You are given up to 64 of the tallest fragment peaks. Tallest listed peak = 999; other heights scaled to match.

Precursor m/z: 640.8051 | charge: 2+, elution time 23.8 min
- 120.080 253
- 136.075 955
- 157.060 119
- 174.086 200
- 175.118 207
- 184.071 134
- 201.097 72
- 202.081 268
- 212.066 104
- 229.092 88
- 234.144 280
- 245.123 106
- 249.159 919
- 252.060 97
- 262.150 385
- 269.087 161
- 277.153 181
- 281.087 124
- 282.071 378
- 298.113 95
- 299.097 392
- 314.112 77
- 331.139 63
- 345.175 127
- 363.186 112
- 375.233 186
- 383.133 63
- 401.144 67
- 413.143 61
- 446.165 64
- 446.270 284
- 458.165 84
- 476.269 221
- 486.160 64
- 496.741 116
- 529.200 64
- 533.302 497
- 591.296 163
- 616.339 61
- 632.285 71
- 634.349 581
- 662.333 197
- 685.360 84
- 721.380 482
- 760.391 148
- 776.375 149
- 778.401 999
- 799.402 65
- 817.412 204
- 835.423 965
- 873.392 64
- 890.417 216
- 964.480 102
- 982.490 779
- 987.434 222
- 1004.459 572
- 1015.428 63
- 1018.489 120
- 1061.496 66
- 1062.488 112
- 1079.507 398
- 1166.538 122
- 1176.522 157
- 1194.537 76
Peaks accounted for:
136.075 Imm-Y
234.144 y2
249.159 a2
277.153 b2
345.175 y3-H2O
363.186 y3
476.269 y4
591.296 y5
662.333 y6
776.375 y7
873.392 y8-NH3
890.417 y8
987.434 y9-NH3
1004.459 y9
Ranked matches:
1. YLNNNADLESK [0.99]
PTMs: none; Molecular formula: C54H85N15O21; Intensity explained: 29%; Bond coverage: 8 of 10; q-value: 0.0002; Protein: DNA 3'-5' helicase (Fjoh_0699, A5FM41); Precursor neutral mass: 1279.596 Da; Order taken from the database: Y1-L2, S10-K11

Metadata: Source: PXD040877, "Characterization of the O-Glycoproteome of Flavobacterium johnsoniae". Sample: Flavobacterium johnsoniae UW101. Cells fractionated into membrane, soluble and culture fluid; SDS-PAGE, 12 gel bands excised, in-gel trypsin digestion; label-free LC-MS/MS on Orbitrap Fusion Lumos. Digestion was done with trypsin. Which instrument? Orbitrap Fusion Lumos.